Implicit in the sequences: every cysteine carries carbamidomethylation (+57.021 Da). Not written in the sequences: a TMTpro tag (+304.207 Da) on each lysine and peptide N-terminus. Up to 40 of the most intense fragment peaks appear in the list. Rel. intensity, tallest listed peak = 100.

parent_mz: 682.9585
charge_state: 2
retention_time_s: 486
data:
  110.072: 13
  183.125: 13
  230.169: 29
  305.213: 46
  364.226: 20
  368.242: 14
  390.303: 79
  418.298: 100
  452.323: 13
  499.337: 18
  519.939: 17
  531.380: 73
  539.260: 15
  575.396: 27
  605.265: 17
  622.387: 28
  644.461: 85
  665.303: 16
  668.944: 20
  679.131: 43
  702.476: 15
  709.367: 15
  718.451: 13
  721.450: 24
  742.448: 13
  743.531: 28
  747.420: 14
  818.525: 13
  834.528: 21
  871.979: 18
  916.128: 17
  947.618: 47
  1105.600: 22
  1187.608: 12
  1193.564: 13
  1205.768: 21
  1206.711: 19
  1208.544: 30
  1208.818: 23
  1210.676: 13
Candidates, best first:
  LILVGNK | 55%
  IILVGNK | 30%
  none of these | 15%
Leucine and isoleucine cannot be told apart here.
Observed mass: 1363.902 Da
What each peak is, assuming the first: 305.213 whole tag; 390.303 a1; 418.298 b1; 531.380 b2; 622.387 y3; 644.461 b3; 721.450 y4; 743.531 b4; 834.528 y5; 947.618 y6

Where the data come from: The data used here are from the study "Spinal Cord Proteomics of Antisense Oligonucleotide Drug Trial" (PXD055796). Sampled organism(s): Homo sapiens. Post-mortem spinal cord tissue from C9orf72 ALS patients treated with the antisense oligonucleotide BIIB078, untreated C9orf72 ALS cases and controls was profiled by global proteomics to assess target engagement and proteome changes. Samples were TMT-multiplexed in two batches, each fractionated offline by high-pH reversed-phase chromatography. Experimental condition: run type: fraction series; material: spinal cord tissue; extract: high-pH reversed-phase peptide fraction; fraction: 43. Protease used: trypsin. Fragmentation was carried out by HCD, with Orbitrap Astral as the instrument.